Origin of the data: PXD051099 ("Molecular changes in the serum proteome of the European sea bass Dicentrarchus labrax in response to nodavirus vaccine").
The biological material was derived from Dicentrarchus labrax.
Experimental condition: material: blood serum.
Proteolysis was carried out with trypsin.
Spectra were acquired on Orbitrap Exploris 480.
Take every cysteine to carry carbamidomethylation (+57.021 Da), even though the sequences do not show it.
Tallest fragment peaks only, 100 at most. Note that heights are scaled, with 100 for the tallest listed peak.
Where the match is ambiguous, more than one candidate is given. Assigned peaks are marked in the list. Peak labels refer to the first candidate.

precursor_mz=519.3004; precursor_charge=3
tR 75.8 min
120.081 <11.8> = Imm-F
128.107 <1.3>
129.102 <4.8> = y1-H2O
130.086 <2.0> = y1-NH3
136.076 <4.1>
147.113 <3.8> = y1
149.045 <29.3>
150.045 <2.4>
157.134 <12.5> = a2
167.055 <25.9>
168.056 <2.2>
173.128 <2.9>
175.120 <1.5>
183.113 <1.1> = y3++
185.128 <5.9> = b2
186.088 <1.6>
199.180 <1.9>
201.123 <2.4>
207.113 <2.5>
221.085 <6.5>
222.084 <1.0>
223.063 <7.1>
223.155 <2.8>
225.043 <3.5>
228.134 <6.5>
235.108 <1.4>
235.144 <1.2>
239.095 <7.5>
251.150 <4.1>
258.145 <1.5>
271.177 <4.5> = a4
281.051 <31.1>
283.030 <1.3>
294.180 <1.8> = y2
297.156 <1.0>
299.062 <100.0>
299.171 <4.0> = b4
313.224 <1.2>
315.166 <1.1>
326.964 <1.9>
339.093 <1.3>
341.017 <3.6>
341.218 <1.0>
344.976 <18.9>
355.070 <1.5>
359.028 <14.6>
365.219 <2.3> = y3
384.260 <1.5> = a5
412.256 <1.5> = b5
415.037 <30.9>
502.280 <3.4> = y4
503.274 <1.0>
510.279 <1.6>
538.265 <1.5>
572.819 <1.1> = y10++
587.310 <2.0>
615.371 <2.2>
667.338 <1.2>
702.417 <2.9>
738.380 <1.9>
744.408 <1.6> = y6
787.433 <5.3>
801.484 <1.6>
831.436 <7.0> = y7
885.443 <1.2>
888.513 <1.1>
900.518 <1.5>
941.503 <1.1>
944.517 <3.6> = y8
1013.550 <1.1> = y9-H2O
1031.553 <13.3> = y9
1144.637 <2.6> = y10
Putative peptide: LAGGLISLSELHAFK
ID confidence: 0.99
Other possibilities: n/a
Formula: C72H118N18O20
Calculated mass: 1554.8770 Da
Precursor error: +1.5 ppm
Matched intensity: 20%
Bond coverage: 11 of 14
Taxon: Dicentrarchus labrax
Neutral mass: 1554.879 Da
Termini: one end was not made by the enzyme
Order taken from the database: L1-A2, E10-L11